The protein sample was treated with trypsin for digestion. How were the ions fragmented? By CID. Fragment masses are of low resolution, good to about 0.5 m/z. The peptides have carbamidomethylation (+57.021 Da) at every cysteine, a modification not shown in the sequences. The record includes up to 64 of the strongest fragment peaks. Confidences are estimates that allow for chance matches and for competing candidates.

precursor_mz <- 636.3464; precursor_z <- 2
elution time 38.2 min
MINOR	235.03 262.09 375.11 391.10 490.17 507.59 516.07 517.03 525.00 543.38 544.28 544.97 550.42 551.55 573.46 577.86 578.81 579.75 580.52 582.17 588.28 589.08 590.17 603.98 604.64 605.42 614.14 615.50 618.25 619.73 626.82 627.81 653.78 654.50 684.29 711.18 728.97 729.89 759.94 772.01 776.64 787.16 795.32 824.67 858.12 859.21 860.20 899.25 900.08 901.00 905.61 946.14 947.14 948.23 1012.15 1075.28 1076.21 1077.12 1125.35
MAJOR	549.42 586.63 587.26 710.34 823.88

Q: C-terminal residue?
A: Lysine, written K.

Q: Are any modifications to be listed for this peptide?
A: The answer is no.

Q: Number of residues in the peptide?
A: 12 amino acid residues.

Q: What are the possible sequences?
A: VPESSNDGILLK
Confidence: 99%

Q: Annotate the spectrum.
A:
586.63,y11^2
899.25,b9
946.14,y9
1075.28,y10
543.38,y5
614.14,b6
1076.21,y10 isotope
1125.35,b11
900.08,b9 isotope